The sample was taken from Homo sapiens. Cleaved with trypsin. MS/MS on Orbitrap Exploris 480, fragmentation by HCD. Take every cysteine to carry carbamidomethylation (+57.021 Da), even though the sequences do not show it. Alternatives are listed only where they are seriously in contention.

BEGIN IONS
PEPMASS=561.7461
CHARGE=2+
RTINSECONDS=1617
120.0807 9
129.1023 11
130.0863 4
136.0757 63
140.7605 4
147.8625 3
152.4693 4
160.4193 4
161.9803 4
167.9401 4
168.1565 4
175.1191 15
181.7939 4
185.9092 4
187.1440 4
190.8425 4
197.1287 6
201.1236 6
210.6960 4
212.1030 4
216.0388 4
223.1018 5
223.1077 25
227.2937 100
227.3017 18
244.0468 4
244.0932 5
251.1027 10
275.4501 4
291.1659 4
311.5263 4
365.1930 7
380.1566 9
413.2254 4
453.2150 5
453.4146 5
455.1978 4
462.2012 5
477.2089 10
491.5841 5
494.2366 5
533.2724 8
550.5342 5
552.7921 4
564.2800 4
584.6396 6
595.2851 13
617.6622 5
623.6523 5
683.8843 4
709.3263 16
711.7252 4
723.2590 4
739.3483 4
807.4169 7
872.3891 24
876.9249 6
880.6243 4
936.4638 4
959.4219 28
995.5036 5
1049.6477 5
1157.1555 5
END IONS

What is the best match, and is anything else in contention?
YSYNTEW[Trp->Kynurenin]R (probable)

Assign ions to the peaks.
y1	175.12
y2	365.19
y3	494.24
y4	595.29
y5	709.33
y6	872.39
y7	959.42
b2	251.10
y3-NH3	477.21
a2	223.11
Y immonium	136.08